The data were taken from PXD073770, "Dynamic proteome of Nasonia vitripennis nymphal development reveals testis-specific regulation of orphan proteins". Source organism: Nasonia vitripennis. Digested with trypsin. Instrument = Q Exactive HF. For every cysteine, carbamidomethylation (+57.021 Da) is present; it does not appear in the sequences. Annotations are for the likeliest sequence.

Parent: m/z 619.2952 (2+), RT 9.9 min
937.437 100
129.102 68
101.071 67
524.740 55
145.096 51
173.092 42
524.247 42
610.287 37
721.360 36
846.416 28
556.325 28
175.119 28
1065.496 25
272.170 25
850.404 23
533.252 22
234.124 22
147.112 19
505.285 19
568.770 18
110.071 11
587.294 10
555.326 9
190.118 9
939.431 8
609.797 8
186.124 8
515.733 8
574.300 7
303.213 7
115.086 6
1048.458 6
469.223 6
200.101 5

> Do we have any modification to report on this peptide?
No, there is none to report.

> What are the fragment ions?
y1 +R: 175.119
y2 +K: 303.213
y4 +AM: 505.285
y6 +SE: 721.360
y7 +E: 850.404
y8 +S: 937.437
y8++: 469.223
y9 +Q: 1065.496
y9++: 533.252
y10++ +A: 568.770
b2 +TA: 173.092
y9-H2O++: 524.247
y9-NH3++: 524.740
a2: 145.096
precursor-H2O++: 610.287
internal AQ: 200.101
Imm-Q: 101.071

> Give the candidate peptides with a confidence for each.
#1 TAQSESEAMKR - 99%

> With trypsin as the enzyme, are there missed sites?
1, located after K10.